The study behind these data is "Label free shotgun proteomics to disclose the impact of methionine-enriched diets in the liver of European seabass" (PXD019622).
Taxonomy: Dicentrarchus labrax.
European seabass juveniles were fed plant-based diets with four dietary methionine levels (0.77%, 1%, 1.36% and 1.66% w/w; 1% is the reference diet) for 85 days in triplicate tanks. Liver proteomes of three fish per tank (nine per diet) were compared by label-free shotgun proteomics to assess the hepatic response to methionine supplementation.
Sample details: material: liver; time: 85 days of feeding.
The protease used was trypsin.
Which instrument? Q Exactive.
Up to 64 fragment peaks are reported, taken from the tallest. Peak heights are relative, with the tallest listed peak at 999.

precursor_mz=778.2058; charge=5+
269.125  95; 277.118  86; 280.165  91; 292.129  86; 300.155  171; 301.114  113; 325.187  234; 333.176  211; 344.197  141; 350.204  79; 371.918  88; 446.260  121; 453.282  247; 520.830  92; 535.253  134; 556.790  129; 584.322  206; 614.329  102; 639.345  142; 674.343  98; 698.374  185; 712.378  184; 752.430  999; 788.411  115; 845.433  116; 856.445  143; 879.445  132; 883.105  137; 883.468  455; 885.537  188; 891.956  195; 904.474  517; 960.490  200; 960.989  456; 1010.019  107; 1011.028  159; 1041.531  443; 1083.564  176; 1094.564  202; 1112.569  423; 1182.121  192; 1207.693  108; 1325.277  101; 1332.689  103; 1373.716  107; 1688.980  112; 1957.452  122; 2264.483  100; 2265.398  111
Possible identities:
1) DAIKPNLMQTLEGNPVFVHAGPFANIAHGNSSILADK | 90%
Modifications: none
Elemental formula: C173H272N48O52S
Backbone bonds with an ion: 14 of 36
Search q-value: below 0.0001
Observed mass: 3885.993 Da
Order taken from the database: D1-I3, K4-N6, Q9-T10, L11-V16, G21-A27, G29-I33, A35-K37
Fragment matches:
- y3 +ADK, 333.176
- y4 +L, 446.260
- y9, 904.474
- y10 +H, 1041.531
- y17²⁺, 856.445
- y18²⁺ +A, 891.956
- y19²⁺ +H, 960.490
- y20²⁺ +V, 1010.019
- y21²⁺ +F, 1083.564
- b3 +DAI, 300.155
- b6 +KPN, 639.345
- b7 +L, 752.430
- b8 +M, 883.468
- b10 +QT, 1112.569
- b10²⁺, 556.790
- b10-H2O, 1094.564
- internal GNP, 269.125
- internal EGN, 301.114
- internal PNL, 325.187
- internal PVF, 344.197
- internal IKPN, 453.282
- internal PFANIA, 614.329
- y19²⁺ isotope, 960.989